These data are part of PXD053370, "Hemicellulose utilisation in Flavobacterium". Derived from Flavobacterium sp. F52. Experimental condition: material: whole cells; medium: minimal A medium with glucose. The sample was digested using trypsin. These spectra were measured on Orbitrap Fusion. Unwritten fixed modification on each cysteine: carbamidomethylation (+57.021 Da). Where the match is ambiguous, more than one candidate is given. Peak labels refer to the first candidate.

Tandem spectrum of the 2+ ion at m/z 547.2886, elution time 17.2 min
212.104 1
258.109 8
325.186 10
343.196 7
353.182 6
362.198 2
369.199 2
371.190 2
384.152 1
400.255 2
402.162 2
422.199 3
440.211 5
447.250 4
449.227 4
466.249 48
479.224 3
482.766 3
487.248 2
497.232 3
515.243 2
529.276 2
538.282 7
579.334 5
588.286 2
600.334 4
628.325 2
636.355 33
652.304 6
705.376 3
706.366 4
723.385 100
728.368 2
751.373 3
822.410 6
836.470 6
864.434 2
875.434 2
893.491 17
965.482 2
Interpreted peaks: 369.199 = y3; 466.249 = y4; 579.334 = y5; 636.355 = y6; 723.385 = y7; 362.198 = y7++; 836.470 = y8; 893.491 = y9; 447.250 = y9++; 482.766 = y10++; 258.109 = b3; 371.190 = b4; 515.243 = b6; 628.325 = b7; 449.227 = y4-NH3; 705.376 = y7-H2O; 706.366 = y7-NH3; 353.182 = b4-H2O; 440.211 = b5-H2O; 497.232 = b6-H2O; 343.196 = a4; 487.248 = a6; 600.334 = a7; 538.282 = prec-H2O++; 325.186 = int GLPG
Top candidate: EAGISGLPGHR [near certain, 99%]
Chemical formula: C46H76N16O15
Calculated monoisotopic mass: 1092.5676 Da
Error: -4.5 ppm
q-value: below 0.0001
Protein match: Phosphoserine aminotransferase (serC, A0AAC9CZ02)
Residues: 314-324
Order not shown by the fragments: G9-R11